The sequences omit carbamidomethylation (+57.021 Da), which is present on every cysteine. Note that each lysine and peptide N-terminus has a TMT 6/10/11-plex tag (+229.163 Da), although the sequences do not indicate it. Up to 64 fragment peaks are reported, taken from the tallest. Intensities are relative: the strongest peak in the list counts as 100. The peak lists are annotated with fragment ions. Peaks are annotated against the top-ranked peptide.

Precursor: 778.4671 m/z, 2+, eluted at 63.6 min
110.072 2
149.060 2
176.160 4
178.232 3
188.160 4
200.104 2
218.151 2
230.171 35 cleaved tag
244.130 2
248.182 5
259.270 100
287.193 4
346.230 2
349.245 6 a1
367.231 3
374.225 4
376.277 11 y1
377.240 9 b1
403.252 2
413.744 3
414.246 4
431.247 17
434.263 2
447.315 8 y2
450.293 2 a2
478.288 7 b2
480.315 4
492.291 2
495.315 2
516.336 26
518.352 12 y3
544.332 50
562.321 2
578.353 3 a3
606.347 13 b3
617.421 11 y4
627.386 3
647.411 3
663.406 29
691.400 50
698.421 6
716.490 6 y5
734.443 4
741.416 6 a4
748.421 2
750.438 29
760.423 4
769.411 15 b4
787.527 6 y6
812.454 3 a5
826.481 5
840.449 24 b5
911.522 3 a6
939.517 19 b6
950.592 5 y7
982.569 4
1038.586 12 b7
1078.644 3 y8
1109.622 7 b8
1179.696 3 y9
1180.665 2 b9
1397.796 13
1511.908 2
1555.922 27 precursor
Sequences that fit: {"FTQYAVVAAK": "high"}
Modifications: only the fixed ones
Formula: C68[13C]8H120N14[15N]2O18
Theoretical neutral mass: 1554.9176 Da
Precursor error: +1.3 ppm
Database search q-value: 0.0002
Protein match: 3-oxoacyl-[acyl-carrier-protein] synthase 2 (fabF, O34340)
Observed mass: 1554.920 Da
Order taken from the database: none

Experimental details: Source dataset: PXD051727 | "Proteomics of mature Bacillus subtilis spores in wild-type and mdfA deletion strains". Organism(s): Bacillus subtilis PY79. The digest was prepared with trypsin. Spectra were acquired on Orbitrap Fusion.